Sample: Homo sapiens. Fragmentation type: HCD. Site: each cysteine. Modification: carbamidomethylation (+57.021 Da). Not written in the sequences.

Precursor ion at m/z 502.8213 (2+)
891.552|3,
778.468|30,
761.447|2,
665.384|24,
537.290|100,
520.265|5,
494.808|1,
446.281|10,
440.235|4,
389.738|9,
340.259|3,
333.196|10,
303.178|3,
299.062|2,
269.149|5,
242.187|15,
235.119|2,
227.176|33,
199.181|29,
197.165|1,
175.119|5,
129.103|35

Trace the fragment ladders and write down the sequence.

With m/z 502.8213 and charge 2+, the precursor has a neutral mass of 1003.628 Da.

Reading the y ions from the C-terminus, with water plus a proton (19.018) as the start:
y1 175.119: +156.101 = R
y2 303.178: +128.059 = Q
y3 440.235: +137.057 = H
y4 537.290: +97.055 = P
y5 665.384: +128.094 = K
y6 778.468: +113.084 = L/I
y7 891.552: +113.084 = L/I
Subtracting the last y ion from MH+: 113.08 = L/I

b fragments, read from the N-terminus, starting with one proton (1.007):
b2 227.176: +226.169 = possibly L/I + L/I
b3 340.259: +113.083 = L/I

The peptide matched here is LLLKPHQR; its mass is calculated as 1003.629 Da. The mass differences alone cannot distinguish L from I.

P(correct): 0.90
Runners-up: LLIKPHQR [0.05]
Fragment ions for the first candidate: y(1) 175.119; y(2) 303.178; y(3) 440.235; y(4) 537.290; y(4)^2 269.149; y(5) 665.384; y(5)^2 333.196; y(6) 778.468; y(6)^2 389.738; y(7) 891.552; y(7)^2 446.281; b(2) 227.176; b(3) 340.259; y(4)-NH3 520.265; y(6)-NH3 761.447; a(2) 199.181; int. PH 235.119; int. LK 242.187